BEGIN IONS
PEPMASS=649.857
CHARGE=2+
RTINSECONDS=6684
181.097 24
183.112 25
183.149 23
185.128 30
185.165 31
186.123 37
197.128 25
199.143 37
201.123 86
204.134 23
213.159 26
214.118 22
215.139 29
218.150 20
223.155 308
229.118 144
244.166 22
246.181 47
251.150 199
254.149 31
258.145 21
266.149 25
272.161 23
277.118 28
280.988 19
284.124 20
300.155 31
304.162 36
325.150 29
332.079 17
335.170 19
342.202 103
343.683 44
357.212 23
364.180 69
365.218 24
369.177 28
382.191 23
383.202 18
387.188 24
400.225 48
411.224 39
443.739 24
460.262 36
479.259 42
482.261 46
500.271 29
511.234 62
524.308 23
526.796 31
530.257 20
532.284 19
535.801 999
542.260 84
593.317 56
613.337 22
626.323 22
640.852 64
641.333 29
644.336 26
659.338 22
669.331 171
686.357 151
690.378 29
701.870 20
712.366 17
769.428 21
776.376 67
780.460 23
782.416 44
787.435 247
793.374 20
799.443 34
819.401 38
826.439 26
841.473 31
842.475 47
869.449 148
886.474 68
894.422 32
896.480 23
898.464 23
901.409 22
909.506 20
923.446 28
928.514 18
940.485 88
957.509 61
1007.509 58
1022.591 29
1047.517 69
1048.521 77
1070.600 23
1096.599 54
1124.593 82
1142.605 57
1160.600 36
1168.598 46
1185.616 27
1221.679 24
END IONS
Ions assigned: 304.162 y2 +ER | 460.262 y3 +R | 686.357 y5 +PE | 343.683 y5 2+ | 799.443 y6 +L | 400.225 y6 2+ | 886.474 y7 +S | 443.739 y7 2+ | 957.509 y8 +A | 479.259 y8 2+ | 1070.600 y9 +L | 535.801 y9 2+ | 1185.616 y10 +D | 593.317 y10 2+ | 229.118 b2 +ID | 342.202 b3 +L | 500.271 b5 +AS | 1124.593 b10 | 669.331 y5-NH3 | 335.170 y5-NH3 2+ | 782.416 y6-NH3 | 869.449 y7-NH3 | 940.485 y8-NH3 | 526.796 y9-H2O 2+ | 1168.598 y10-NH3 | 482.261 b5-H2O | 201.123 a2 | 1096.599 a10 | 640.852 parent-H2O 2+ | 185.128 int(LA) | 254.149 int(LAS-H2O) | 272.161 int(LAS) | 300.155 int(DLA) | 383.202 int(PER) | 387.188 int(DLAS)
Best candidate: IDLASLPERER
P(correct): 99%
Molecular formula: C55H95N17O19
Calculated mass: 1297.6990 Da
Bond coverage: 9 of 10
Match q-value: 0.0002
Neutral mass: 1297.699 Da

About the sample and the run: Organism: Chlorobaculum tepidum TLS. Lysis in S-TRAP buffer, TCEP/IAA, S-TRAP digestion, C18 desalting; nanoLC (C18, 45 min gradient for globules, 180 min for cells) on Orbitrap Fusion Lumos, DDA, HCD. Sample conditions: material: whole cell lysate; time: 40 hours post incubation. The protease here was trypsin. The method of fragmentation was HCD.